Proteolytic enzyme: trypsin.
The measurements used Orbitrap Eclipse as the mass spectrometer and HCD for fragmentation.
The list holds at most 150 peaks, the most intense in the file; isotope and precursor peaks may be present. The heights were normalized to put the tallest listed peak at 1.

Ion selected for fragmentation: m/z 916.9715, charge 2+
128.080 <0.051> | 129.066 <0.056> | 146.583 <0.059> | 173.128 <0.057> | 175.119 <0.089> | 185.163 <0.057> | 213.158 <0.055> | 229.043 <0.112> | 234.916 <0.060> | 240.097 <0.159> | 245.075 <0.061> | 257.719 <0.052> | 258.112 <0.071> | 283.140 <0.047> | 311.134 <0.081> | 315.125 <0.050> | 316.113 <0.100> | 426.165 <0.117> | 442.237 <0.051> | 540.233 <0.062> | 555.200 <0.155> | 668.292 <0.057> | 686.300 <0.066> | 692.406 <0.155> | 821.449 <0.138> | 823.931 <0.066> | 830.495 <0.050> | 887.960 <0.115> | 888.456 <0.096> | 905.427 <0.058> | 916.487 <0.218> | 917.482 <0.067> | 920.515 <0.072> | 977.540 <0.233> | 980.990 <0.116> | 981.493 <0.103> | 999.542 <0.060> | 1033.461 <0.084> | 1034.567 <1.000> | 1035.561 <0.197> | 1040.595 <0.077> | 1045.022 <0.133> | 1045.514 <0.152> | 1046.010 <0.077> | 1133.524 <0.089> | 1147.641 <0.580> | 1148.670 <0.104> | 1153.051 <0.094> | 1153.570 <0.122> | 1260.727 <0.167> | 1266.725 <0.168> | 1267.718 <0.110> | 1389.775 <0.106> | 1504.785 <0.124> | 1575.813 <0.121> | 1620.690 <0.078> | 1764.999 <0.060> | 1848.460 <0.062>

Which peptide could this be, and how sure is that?
EQADELLGGVEGAYILR, 0.99

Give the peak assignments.
y1 (175.119); y6 (692.406); y7 (821.449); y8 (920.515); y9 (977.540); y10 (1034.567); y11 (1147.641); y12 (1260.727); y13 (1389.775); y14 (1504.785); y15 (1575.813); b2 (258.112); b6 (686.300); b2-H2O (240.097); b3-H2O (311.134); b4-H2O (426.165); b5-H2O (555.200); b6-H2O (668.292); internal GA (129.066); internal DE (245.075); internal ADE (316.113)

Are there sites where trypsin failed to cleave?
No, none.

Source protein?
Beta-chimaerin (CHN2, P52757), residues 67 to 83.

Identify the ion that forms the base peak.
Ion: y10. m/z: 1034.567. Corresponds to the last 10 residues (GGVEGAYILR), charge 1+.